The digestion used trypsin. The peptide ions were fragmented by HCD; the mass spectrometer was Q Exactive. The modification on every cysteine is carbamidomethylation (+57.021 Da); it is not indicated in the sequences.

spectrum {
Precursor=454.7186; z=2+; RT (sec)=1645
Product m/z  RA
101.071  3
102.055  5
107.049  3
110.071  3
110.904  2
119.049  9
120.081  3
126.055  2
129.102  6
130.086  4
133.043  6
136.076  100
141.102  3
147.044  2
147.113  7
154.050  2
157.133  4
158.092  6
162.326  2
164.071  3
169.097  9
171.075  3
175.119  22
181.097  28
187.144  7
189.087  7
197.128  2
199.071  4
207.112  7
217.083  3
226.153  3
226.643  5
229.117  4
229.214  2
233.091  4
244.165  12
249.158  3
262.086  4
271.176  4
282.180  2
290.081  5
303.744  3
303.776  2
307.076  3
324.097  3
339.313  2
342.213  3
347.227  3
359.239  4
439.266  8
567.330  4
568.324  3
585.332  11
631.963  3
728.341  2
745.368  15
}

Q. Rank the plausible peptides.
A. YCEPAIR, 95%

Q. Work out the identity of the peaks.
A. {"imm Y": 136.08, "y1": 175.12, "y6": 745.37, "y5": 585.33, "PA internal": 169.10, "y4-NH3": 439.27, "y1-NH3": 158.09, "imm C(cam)": 133.04, "CE internal": 290.08, "imm E": 102.06, "y3": 359.24, "y2-NH3": 271.18, "y5-H2O": 567.33, "CE-CO internal": 262.09, "PA-CO internal": 141.10, "b2": 324.10, "y3-NH3": 342.21, "y6-NH3": 728.34, "PAI internal": 282.18}

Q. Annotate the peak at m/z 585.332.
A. The ion observed at m/z 585.332 is y5. It represents the last 5 residues (EPAIR), charge 1+.